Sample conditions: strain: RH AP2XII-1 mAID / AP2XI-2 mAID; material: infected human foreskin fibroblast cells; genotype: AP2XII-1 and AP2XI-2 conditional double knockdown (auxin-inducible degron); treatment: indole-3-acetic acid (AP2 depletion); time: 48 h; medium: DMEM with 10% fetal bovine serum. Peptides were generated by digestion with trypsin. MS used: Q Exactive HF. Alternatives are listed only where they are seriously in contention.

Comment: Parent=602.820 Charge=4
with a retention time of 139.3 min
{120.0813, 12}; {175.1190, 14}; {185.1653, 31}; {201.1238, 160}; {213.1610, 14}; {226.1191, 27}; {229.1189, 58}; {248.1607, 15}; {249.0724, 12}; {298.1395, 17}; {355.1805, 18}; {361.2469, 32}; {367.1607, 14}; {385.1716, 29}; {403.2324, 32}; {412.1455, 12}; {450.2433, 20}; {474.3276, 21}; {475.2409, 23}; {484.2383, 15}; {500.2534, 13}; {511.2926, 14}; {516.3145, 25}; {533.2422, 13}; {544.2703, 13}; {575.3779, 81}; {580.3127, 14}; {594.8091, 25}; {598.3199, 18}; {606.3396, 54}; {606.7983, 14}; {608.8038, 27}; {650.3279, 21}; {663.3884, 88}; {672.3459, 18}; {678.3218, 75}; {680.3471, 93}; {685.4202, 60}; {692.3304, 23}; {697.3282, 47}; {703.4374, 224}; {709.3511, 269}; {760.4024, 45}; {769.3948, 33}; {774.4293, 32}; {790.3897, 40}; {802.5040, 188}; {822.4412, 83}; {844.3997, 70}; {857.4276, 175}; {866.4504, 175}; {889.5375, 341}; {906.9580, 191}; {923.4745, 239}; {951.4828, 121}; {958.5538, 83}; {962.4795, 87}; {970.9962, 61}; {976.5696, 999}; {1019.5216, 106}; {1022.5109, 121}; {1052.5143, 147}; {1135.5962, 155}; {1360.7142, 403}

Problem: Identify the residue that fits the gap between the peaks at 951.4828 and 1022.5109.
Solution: Between the peaks lies a gap of 71.0281, matching alanine (A), for which the residue mass is 71.0371.

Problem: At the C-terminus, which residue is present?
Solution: Arginine [R].

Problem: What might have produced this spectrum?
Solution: VLGTPQVSEHPQLAELPHWNR, very high

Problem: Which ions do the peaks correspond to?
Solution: 175.12 y1+, 185.17 a2+, 213.16 b2+, 298.14 y4-NH3++, 355.18 y5++, 475.24 y3+, 598.32 p-H2O++++, 672.35 y11-NH3++, 678.32 PQVSEH internal, 692.33 y5-NH3+, 709.35 y5+, 822.44 y6+, 857.43 y14++, 906.96 y15++, 951.48 y7+, 962.48 y16-NH3++, 971.00 y16++, 1019.52 y17++, 1022.51 y8+, 1135.60 y9+, 1360.71 y11+
Likely interfering peptide: DLSSVQTLLTK [z=2] - 229.12 b2+, 248.16 y2+, 361.25 y3+, 474.33 y4+, 575.38 y5+, 703.44 y6+, 802.50 y7+, 889.54 y8+, 976.57 y9+